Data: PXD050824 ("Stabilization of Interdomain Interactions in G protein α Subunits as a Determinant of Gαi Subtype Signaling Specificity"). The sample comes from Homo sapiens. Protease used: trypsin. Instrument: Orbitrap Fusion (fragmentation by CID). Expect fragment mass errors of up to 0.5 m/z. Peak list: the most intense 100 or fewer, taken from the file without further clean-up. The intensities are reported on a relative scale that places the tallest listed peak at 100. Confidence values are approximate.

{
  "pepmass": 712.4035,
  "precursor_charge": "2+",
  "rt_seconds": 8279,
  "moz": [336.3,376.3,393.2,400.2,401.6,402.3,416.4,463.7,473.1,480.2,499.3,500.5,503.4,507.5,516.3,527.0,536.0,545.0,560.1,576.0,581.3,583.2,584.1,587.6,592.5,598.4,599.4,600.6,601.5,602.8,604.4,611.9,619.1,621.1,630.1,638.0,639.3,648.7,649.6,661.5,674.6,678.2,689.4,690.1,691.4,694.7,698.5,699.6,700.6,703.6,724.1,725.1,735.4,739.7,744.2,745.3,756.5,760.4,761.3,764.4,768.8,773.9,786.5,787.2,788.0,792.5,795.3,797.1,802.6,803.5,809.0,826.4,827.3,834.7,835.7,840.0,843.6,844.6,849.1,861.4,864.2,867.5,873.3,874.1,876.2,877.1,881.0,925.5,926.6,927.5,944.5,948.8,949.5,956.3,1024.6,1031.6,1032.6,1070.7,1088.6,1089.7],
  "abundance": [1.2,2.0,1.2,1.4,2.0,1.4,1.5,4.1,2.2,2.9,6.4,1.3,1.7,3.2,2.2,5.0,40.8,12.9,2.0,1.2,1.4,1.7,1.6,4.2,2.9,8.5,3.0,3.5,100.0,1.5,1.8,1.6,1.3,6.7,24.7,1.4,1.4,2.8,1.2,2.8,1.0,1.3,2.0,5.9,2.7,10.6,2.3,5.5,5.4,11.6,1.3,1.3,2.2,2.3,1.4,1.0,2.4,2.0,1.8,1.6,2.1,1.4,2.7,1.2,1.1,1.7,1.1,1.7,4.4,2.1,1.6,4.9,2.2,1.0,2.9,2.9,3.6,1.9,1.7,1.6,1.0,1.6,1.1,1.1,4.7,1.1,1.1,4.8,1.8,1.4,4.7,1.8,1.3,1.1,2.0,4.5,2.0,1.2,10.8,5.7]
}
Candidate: [+229.1629]-VAVVTGSTSGIGF
Estimated confidence: 0.90
Mods: a TMT 6/10/11-plex tag on the N-terminus
Theoretical neutral mass: 1422.7921 Da
Precursor mass error: +0.2 ppm
Share of listed intensity explained: 20%
Source protein: Dehydrogenase/reductase SDR family member 2, mitochondrial (DHRS2, Q13268)
Protein's organism: Homo sapiens
Specificity: one end was not made by the enzyme
Order taken from the database: V1-A2, I11-F13
Explained peaks: [(480.2, "y5"), (499.3, "b3"), (598.4, "b4"), (599.4, "b4 isotope"), (699.6, "b5"), (703.6, "precursor-H2O 2+"), (756.5, "b6"), (826.4, "y9"), (827.3, "y9 isotope"), (843.6, "b7"), (844.6, "b7 isotope"), (925.5, "y10"), (944.5, "b8"), (1024.6, "y11"), (1031.6, "b9"), (1032.6, "b9 isotope"), (1088.6, "b10"), (1089.7, "b10 isotope")]